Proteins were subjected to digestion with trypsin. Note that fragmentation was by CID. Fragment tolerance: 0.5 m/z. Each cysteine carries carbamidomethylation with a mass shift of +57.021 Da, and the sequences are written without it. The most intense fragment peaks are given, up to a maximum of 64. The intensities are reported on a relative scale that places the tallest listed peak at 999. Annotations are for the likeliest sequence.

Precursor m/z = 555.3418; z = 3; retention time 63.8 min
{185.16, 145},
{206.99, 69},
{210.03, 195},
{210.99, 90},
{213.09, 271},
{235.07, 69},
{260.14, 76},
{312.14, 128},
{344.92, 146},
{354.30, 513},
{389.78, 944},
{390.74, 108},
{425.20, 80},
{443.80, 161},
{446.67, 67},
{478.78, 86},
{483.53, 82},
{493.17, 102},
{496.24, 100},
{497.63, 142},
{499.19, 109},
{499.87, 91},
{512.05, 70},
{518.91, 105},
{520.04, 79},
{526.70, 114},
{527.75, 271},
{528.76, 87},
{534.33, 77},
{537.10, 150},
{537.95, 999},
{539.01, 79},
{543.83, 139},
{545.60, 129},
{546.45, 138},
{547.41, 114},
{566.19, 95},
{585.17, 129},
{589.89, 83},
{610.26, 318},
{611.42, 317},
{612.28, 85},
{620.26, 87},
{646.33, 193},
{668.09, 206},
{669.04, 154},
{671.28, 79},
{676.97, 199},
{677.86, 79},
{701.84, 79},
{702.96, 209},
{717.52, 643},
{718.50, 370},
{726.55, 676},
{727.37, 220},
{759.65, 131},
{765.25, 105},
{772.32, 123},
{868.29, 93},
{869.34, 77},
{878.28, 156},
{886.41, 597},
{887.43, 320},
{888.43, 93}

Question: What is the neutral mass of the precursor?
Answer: Neutral mass = 3 × (m/z − 1.00728) = 1663.004 Da.

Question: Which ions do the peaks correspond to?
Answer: 260.14 y2 | 671.28 y6 | 772.32 y7 | 886.41 y8 | 443.80 y8(2+) | 527.75 y10(2+) | 585.17 y11(2+) | 620.26 y12(2+) | 676.97 y13(2+) | 726.55 y14(2+) | 213.09 b2 | 312.14 b3 | 425.20 b4 | 496.24 b5 | 610.26 b6 | 354.30 b7(2+) | 389.78 b8(2+) | 446.67 b9(2+) | 589.89 b12(2+) | 646.33 b13(2+) | 702.96 b14(2+) | 759.65 b15(2+) | 185.16 a2 | 887.43 y8 iso1

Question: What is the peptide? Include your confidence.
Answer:
  VLVIANPANTNALILK (0.99)

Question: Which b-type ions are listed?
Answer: b2, b3, b4, b5, b6, b7, b8, b9, b12, b13, b14 and b15.

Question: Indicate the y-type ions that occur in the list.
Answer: y2, y6, y7, y8, y10, y11, y12, y13 and y14.